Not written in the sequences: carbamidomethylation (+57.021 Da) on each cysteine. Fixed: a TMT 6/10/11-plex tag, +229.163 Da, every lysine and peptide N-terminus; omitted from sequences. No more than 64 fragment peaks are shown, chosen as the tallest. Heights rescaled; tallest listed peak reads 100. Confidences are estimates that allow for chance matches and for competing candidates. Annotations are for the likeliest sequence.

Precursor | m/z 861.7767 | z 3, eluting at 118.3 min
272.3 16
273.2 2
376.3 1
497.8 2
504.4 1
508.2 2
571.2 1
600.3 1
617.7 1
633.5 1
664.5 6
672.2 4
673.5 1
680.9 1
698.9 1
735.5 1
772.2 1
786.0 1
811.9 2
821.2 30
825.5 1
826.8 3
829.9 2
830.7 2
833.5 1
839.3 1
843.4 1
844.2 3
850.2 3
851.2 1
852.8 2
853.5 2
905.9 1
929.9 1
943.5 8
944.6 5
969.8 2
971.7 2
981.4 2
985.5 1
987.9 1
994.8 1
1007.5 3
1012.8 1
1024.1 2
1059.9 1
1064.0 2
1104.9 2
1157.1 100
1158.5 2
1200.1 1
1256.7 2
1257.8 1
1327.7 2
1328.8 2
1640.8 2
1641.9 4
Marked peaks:
m/z 1157.1: b17++
m/z 821.2: b10++
m/z 272.3: y2
m/z 943.5: y9
m/z 664.5: b7++
m/z 944.6: y9 iso1
m/z 1007.5: b14++
m/z 1640.8: b10
m/z 971.7: b13++
m/z 1327.7: b7
m/z 1256.7: y12
m/z 1257.8: y12 iso1
Peptide candidates:
- YDKEFGEPTDPFGAIADPR, probability 99%
PTMs: only the fixed ones
Calculated monoisotopic mass: 2582.3059 Da
Matched intensity: 71%
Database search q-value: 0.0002
Protein's organism: Paratrimastix pyriformis

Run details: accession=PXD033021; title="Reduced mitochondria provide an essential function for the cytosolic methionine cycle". Source species: Paratrimastix pyriformis. Recorded for this sample: material: cells; tmt channels: differential centrifugation subcellular fractions (LOPIT). For digestion, trypsin was used. Instrument and fragmentation method: Orbitrap Fusion, CID. Fragments were measured at unit resolution, so match them within 0.5 m/z.